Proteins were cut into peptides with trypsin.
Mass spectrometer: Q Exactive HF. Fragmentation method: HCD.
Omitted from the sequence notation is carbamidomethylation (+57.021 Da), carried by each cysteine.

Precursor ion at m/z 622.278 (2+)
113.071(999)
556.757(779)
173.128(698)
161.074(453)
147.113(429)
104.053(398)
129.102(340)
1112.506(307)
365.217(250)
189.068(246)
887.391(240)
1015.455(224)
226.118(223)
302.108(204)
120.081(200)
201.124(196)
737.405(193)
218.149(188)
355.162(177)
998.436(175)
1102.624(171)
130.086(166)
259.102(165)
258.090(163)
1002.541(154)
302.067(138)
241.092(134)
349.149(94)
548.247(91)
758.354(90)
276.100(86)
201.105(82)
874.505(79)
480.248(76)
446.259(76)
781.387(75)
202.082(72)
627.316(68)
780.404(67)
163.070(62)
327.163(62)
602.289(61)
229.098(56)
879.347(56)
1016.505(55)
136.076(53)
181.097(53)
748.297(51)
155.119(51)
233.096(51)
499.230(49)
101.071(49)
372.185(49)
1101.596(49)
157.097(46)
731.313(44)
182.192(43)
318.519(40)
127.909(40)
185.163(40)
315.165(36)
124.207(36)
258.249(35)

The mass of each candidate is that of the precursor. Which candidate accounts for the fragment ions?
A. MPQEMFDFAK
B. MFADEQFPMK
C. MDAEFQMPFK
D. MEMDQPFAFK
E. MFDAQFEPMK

A
Tally of matched b and y ions: 12 for A, 3 for B, 3 for C, 6 for D and 3 for E.

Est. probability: 0.99
Fragment annotation: 101.07 = immonium Q | 104.05 = immonium M | 120.08 = immonium F | 129.10 = y1-H2O | 130.09 = y1-NH3 | 147.11 = y1 | 201.11 = a2 | 201.12 = y2-NH3 | 218.15 = y2 | 226.12 = int PQ | 229.10 = b2 | 355.16 = int PQE | 365.22 = y3 | 480.25 = y4 | 499.23 = y8-H2O^2 | 548.25 = y9-NH3^2 | 556.76 = y9^2 | 627.32 = y5 | 748.30 = int PQEMFD | 758.35 = y6 | 879.35 = b7 | 887.39 = y7 | 998.44 = y8-NH3 | 1015.46 = y8 | 1112.51 = y9